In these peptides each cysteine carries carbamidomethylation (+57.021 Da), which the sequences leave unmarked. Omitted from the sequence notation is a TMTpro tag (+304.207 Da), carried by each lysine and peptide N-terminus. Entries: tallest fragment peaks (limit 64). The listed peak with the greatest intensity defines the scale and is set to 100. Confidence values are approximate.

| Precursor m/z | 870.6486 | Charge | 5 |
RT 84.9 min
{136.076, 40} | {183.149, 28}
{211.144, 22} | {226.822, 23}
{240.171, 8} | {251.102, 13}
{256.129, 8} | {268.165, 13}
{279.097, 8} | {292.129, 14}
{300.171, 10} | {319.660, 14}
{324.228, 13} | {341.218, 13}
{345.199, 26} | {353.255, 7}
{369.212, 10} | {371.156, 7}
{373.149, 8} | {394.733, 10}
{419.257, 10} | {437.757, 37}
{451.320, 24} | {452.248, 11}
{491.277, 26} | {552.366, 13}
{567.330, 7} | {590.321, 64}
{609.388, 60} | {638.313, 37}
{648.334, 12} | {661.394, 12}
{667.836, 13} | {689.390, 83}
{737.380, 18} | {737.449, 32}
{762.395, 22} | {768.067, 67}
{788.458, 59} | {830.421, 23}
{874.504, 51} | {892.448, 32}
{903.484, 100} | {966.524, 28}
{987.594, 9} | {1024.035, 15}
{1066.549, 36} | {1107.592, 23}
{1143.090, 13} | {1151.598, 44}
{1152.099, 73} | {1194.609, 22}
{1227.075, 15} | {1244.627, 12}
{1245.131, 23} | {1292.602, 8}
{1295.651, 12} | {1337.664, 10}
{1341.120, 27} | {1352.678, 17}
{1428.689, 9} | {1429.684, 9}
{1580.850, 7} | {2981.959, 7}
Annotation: b6 (903.484), b4 (689.390), y18++ isotope (1152.099), y18+++ (768.067), b3 (590.321), y3 (609.388), b5 (788.458), y5 (874.504), y18++ (1151.598), Imm-Y (136.076), y5++ (437.757), b7 (1066.549), y4 (737.449), y14++ (966.524), internal PI-CO (183.149), y1 (451.320), y20++ isotope (1245.131), b8 (1194.609), internal PI (211.144), b10 (1352.678), y15++ (1024.035), internal YQ (292.129), internal GPI (268.165), y2 (552.366), internal DY-CO (251.102), internal PII (324.228), y18-NH3++ (1143.090), y20++ (1244.627), b9 (1295.651), a4 (661.394), y21++ (1337.664), internal IW (300.171), b1 (419.257), internal TGPI (369.212), y6 (987.594), internal WGE (373.149), internal DY (279.097), internal TGP (256.129), internal PGTN[+0.9840] (371.156), internal PIIWG (567.330)
Proposed peptide: NGNVVDYQTGPIIWGEPGTN[+0.9840]GQHAFYQLIHQGTK
P(correct): 95%
Close rivals: none found
PTMs: deamidation on N20; Mass error: -2.2 ppm; Explained intensity: 74%; Cleavages seen: 20 of 33; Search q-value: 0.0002; Measured neutral mass: 4348.207 Da

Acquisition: Cleavage enzyme: trypsin. The measurements were made on Orbitrap Fusion Lumos.